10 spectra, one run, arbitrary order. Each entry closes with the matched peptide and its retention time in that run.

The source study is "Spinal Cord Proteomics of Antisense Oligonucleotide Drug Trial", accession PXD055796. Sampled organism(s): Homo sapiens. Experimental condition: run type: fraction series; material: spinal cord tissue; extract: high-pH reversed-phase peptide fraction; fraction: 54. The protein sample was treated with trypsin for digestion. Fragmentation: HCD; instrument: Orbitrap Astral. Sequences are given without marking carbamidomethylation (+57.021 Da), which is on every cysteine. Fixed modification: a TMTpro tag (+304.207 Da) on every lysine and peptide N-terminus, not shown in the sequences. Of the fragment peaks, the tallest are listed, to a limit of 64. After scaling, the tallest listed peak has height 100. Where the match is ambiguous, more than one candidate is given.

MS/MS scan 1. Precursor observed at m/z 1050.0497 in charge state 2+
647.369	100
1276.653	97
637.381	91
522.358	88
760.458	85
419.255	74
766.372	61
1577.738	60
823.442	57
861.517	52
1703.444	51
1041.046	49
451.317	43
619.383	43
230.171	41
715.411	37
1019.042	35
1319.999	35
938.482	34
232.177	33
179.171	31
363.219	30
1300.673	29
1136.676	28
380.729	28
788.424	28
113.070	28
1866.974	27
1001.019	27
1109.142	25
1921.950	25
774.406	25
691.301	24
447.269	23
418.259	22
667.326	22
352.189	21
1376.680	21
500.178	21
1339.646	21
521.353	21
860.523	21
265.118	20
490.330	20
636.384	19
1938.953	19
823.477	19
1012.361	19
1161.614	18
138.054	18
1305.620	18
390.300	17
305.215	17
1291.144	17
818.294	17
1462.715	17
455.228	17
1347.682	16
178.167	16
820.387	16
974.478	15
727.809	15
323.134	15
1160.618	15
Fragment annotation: y1+ +K 451.317; y2+ +A 522.358; y3+ +D 637.381; y5+ +AD 823.442; y6+ +D 938.482; y9+ +QCL 1339.646; b1+ +N 419.255; b3+ +VE 647.369; b4+ +L 760.458; b7+ +QCL 1161.614; b8+ +D 1276.653; b9+ +A 1347.682; b10+ +D 1462.715; b11+ +D 1577.738; a2+ 490.330; a3+ 619.383; p-H2O++ 1041.046; tag ion 305.215
Assignment: NVELQCLDADDAK, probability 99%
Recorded at 6.9 min

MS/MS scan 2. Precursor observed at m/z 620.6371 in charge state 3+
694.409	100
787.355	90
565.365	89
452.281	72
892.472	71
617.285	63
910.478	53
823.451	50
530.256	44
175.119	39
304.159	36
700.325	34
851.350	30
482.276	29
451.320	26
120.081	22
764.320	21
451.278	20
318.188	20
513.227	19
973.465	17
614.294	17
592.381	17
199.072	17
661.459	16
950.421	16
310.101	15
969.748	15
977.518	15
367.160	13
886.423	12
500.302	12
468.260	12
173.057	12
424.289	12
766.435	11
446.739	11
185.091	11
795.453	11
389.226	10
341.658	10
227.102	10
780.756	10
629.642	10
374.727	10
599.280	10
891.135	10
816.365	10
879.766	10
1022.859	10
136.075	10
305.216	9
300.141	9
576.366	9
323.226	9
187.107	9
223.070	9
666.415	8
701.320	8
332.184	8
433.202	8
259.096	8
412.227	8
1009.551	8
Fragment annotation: y1+ +R 175.119; y2+ +E 304.159; y3+ +E 433.202; y4+ +P 530.256; y5+ +S 617.285; y6+ +M[+15.9949] 764.320; y7+ +S 851.350; y8+ +V 950.421; b1+ +F 452.281; b2+ +L 565.365; b3+ +E 694.409; b4+ +E 823.451; b5+ +S 910.478; b6+ +V 1009.551; y4-NH3+ 513.227; y5-H2O+ 599.280; y5-H2O++ 300.141; y6-CH4SO+ 700.325; y7-CH4SO+ 787.355; y8-CH4SO+ 886.423; b5-H2O+ 892.472; a1+ 424.289; a3+ 666.415; a4+ 795.453; internal SP 185.091; internal SV 187.107; internal PE 227.102; imm(F) 120.081; tag ion 305.216
Assignment: FLEESVSM[+15.9949]SPEER, probability 99%
Recorded at 6.0 min

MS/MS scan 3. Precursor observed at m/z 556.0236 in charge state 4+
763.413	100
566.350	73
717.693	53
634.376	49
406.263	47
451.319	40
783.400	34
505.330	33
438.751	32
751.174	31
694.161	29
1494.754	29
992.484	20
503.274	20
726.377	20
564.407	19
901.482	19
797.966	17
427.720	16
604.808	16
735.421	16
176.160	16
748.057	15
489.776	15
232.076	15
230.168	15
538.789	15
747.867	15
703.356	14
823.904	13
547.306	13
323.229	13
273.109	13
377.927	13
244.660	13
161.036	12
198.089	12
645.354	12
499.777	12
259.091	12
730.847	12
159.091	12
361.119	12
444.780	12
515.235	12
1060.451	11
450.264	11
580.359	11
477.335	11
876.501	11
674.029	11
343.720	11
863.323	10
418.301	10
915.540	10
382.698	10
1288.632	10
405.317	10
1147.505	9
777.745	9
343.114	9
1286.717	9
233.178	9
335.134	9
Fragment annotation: y1+ +K 451.319; y2+ +D 566.350; y3+ +C 726.377; y4+ +G 783.400; y5++ +A 427.720; b1+ +T 406.263; b2+ +V 505.330; b3+ +E 634.376; b4+ +E 763.413; b5+ +I 876.501; a2+ 477.335; a4+ 735.421; internal EAC 361.119
Assignment: TVEEIEACMAGCDK, probability 99%
Recorded at 8.7 min

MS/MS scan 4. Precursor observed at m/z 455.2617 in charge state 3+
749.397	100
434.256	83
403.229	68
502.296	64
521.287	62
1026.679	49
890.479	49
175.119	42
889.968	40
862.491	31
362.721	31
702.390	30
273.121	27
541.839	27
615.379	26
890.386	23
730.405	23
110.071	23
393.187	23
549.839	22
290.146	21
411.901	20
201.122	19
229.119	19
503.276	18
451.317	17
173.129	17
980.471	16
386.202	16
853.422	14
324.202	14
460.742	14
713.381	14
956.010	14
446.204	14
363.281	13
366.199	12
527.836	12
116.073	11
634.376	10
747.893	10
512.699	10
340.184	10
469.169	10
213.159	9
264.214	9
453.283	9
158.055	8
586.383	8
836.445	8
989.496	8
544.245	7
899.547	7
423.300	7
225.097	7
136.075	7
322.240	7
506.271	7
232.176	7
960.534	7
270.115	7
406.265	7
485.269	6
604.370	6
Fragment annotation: y1+ +R 175.119; y2+ +D 290.146; y3+ +L 403.229; y4+ +V 502.296; y5+ +L 615.379; y6+ +D 730.405; b1+ +E 434.256; b2+ +S 521.287; b3+ +I 634.376; b4+ +D 749.397; b5+ +L 862.491; y2-NH3+ 273.121; y3-NH3+ 386.202; y4-NH3+ 485.269; y6-NH3+ 713.381; b2-H2O+ 503.276; a1+ 406.265; internal SI-CO 173.129; internal SI 201.122; internal LV 213.159; internal ID 229.119
Assignment: ESIDLVLDR, probability 99%
Recorded at 7.9 min

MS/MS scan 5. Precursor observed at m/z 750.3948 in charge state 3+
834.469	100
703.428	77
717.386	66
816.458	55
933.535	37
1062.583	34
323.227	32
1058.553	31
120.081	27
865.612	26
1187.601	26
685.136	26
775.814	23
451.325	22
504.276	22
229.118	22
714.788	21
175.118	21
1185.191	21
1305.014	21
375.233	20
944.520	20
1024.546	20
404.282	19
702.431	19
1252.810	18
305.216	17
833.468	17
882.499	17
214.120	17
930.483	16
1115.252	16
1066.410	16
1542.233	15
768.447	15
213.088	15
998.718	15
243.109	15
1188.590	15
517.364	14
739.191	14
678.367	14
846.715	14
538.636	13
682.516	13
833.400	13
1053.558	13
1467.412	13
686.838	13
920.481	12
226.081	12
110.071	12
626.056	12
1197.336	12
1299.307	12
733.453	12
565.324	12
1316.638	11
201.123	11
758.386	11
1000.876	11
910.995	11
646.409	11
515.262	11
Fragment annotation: y1+ +R 175.118; y3+ +VT 375.233; y4+ +E 504.276; y6+ +NV 717.386; y7+ +V 816.458; y8+ +Q 944.520; y9+ +N 1058.553; y10+ +E 1187.601; y11+ +E 1316.638; b1+ +V 404.282; b2+ +L 517.364; b3+ +E 646.409; b4+ +G 703.428; b5+ +M 834.469; b6+ +V 933.535; b7+ +E 1062.583; internal VT 201.123; internal VE 229.118; internal NQ 243.109
Assignment: VLEGMVEENQVNVEVTR, probability 99%
Recorded at 9.7 min

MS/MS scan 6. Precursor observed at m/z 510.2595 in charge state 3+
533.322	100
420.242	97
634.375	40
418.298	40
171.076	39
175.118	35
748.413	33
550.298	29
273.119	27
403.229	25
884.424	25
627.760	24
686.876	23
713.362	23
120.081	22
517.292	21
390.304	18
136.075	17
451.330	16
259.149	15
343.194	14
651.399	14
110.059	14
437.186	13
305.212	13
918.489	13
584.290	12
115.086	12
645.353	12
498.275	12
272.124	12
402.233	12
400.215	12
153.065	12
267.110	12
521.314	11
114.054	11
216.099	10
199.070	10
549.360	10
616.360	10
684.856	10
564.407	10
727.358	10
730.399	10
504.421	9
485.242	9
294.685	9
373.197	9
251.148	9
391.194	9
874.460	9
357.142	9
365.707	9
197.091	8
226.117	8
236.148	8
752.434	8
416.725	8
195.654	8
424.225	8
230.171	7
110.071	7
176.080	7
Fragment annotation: y1+ +R 175.118; y3+ +ID 403.229; y4+ +F 550.298; y5+ +Y 713.362; y7+ +GN 884.424; b1+ +D 420.242; b2+ +P 517.292; b3+ +Q 645.353; y2-NH3+ 273.119; internal YFI 424.225; imm(F) 120.081; imm(Y) 136.075; tag ion 305.212
Assignment: DPQGNYFIDR, probability 99%
Recorded at 4.4 min

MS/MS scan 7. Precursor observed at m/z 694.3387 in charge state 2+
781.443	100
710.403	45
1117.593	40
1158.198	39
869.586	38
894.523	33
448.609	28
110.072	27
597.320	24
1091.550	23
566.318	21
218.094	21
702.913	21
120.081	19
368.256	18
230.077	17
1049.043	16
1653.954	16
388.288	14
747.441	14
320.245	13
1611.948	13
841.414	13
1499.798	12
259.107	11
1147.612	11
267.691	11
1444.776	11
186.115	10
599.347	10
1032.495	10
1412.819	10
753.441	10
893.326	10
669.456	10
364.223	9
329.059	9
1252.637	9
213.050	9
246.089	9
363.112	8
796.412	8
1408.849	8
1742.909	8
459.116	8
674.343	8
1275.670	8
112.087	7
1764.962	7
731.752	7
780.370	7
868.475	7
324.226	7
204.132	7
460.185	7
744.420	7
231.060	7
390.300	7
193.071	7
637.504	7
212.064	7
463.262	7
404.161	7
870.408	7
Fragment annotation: y3+ +NDD 363.112; b2+ +EY 597.320; b3+ +L 710.403; b4+ +A 781.443; b5+ +I 894.523; y2-H2O+ 231.060; a4+ 753.441
Assignment: EYLAIMNDD, probability 98%
Recorded at 10.6 min

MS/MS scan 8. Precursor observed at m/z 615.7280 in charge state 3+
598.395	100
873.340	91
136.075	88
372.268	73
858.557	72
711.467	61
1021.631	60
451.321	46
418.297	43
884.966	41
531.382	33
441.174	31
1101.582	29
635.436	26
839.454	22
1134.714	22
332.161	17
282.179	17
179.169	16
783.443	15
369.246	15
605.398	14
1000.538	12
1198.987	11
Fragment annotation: y1+ +K 451.321; y2+ +F 598.395; y3+ +L 711.467; b1+ +L 418.297; b2+ +I 531.382; b5+ +LVD 858.557; b6+ +Y 1021.631; b7+ +I 1134.714; imm(Y) 136.075
Assignment: LILVDYILFK, probability 99%
Recorded at 16.9 min

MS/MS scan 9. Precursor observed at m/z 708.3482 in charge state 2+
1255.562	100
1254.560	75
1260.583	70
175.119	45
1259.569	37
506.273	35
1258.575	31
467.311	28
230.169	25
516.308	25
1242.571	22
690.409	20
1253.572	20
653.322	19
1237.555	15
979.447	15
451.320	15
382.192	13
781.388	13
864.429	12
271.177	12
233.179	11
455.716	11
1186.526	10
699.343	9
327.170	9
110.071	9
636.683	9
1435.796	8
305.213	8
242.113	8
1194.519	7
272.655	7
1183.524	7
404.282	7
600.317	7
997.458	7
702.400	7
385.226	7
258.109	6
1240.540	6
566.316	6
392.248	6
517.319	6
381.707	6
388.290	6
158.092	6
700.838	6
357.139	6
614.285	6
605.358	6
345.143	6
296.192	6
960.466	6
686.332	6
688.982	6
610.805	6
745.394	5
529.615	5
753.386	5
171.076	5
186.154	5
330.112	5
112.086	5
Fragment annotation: y1+ +R 175.119; y4+ +SML 506.273; y6++ +QE 382.192; y7+ +T 864.429; b1+ +S 392.248; b3+ +CT 653.322; b4+ +Q 781.388; b6+ +ES 997.458; y1-NH3+ 158.092; y2-NH3+ 271.177; b6-H2O+ 979.447; a4+ 753.386; p-H2O++ 699.343; internal QES 345.143; imm(R-NH3) 112.086; tag ion 305.213
Assignment: SCTQESMLR, probability 99%
Recorded at 2.0 min

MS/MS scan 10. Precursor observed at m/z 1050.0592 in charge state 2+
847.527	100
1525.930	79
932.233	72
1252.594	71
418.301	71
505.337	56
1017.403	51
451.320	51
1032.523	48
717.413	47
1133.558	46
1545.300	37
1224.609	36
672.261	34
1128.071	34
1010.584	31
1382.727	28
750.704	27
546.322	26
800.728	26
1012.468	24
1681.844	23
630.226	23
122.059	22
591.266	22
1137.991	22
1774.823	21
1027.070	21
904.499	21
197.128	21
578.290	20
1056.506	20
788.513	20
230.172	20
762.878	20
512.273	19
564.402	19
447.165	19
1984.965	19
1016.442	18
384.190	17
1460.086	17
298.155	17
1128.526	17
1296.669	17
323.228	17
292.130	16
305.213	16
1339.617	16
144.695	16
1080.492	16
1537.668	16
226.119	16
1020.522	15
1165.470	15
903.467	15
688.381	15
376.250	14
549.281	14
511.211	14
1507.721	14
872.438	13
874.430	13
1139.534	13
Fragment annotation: y1+ +K 451.320; y2+ +L 564.402; y5+ +PGE 847.527; y6+ +Y 1010.584; y10+ 1382.727; y13+ +SPD 1681.844; b1+ +I 418.301; b2+ +S 505.337; b4+ +PD 717.413; b6+ +GE 903.467; b7+ +E 1032.523; b9+ +GY 1252.594; a9+ 1224.609; tag ion 305.213
Assignment: ISPDGEEGYPGELK, probability 99%
Recorded at 7.2 min